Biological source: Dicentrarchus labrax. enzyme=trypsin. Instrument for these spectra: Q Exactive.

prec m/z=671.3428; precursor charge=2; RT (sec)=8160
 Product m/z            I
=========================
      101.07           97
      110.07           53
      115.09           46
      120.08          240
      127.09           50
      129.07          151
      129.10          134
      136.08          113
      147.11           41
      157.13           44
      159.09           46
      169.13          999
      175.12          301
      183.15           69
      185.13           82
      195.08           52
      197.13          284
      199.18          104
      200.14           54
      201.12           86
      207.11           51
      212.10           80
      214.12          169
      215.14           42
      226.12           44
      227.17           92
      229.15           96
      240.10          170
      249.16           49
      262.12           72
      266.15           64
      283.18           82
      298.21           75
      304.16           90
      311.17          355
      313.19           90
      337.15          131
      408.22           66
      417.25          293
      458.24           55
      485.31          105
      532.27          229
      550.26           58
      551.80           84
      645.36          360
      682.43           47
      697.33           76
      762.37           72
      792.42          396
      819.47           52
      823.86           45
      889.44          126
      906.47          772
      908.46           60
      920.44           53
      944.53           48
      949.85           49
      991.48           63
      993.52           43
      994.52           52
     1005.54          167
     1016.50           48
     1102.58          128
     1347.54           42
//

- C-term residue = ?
  Arginine (R)

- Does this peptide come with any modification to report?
  Affirmative: cyclisation to pyroglutamate on the N-terminus.

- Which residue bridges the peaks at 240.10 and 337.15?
  The separation is 97.05, consistent with proline (P) at residue mass 97.05.

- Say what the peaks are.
  101.07 is imm. Q, 120.08 is imm. F, 169.13 is internal-PV-CO, 175.12 is y1, 197.13 is internal-PV, 212.10 is a2, 214.12 is internal-VN, 226.12 is internal-QP, 240.10 is b2, 262.12 is internal-NF, 304.16 is y2, 311.17 is internal-PVN, 337.15 is b3, 417.25 is y3, 458.24 is internal-PVNF, 532.27 is y4, 550.26 is b5, 551.80 is y9++, 645.36 is y5, 697.33 is b6, 792.42 is y6, 889.44 is y7-NH3, 906.47 is y7, 1005.54 is y8, 1102.58 is y9

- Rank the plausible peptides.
  [Gln->pyro-Glu]-QQPVNFLDLER (near certain, 99%)

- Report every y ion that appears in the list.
  y1, y2, y3, y4, y5, y6, y7, y8 and y9.

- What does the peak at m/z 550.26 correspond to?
  The peak at m/z 550.26 comes from b5, that is, the first 5 residues (QQPVN), charge 1+.

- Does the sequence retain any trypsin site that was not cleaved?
  No.

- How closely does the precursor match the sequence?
  Calc. m/z 671.3435, error -1.1 ppm.